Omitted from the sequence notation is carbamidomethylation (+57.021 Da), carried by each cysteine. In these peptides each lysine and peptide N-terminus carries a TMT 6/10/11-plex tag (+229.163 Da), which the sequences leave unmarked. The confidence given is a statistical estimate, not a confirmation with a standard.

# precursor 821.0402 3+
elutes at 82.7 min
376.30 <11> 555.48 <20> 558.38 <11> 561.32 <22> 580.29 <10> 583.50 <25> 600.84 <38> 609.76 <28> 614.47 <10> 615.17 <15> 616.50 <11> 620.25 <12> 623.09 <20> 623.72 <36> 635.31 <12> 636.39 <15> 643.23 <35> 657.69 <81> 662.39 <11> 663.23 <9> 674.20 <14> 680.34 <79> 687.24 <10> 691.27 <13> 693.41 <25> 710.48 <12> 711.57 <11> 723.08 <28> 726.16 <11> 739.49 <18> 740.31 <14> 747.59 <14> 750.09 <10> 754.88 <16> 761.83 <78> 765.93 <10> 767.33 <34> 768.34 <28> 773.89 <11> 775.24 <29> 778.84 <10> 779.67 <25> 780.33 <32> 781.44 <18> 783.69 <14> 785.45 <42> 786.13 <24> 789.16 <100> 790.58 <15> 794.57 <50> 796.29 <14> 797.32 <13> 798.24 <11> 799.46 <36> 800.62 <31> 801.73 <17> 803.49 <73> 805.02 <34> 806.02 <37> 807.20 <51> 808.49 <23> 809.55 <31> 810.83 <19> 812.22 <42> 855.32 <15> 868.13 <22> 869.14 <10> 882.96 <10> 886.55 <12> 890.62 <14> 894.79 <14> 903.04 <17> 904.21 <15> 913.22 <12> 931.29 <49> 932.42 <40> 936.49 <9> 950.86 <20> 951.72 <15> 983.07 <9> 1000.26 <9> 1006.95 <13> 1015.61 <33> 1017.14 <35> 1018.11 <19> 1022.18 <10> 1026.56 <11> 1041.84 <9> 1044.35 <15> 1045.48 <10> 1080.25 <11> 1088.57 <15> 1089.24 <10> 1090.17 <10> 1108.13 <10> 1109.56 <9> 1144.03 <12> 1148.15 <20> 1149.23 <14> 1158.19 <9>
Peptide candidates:
1. HPDFADACGLMNNN[Deamidated]IEEQR (good)
2. HPDFADACGLMNN[Deamidated]NIEEQR (speculative)
PTMs: deamidation on N14 | Calculated mass: 2460.1001 Da | Protein: Dynamin-1-like protein (DNM1L, O00429) | Location: 498-516 | Observed mass: 2460.099 Da | Stretches of unproven order: H1-D6, A7-G9, I15-E16
Fragment ions for the leading candidate: 674.20 y5, 789.16 y6, 775.24 y13 2+, 600.84 b9 2+, 657.69 b10 2+, 723.08 b11 2+, 780.33 b12 2+, 1015.61 b16 2+, 1080.25 b17 2+, 1144.03 b18 2+, 561.32 y4 or b3-H2O

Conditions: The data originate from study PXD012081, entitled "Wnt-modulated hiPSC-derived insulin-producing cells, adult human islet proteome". This sample is of Homo sapiens origin. The study tests whether modulating Wnt signalling (WNT3A, WNT4, WNT5A, WNT5B, WNT5A plus WNT5B, or the tankyrase inhibitor G007-LK) helps hiPSC-derived stage 7 insulin-producing cells mature toward adult human islets. Cells from three hiPSC lines at stages S6, S7 day 7, S7 day 14 and Wnt-modulated S7 cells, together with pooled adult human islets, were compared by TMT 11-plex global proteomics. Each LC-MS run is one basic-pH fraction of a multiplexed pool, so each run holds all conditions. Experimental condition: run type: fraction series; material: hiPSC-derived pancreatic endocrine cells and adult pancreatic islets (mixed in TMT pool); extract: basic pH reversed-phase peptide fraction. The peptides result from digestion with trypsin. Fragment spectra were generated by CID and measured on Orbitrap Fusion. Fragment tolerance: 0.5 m/z.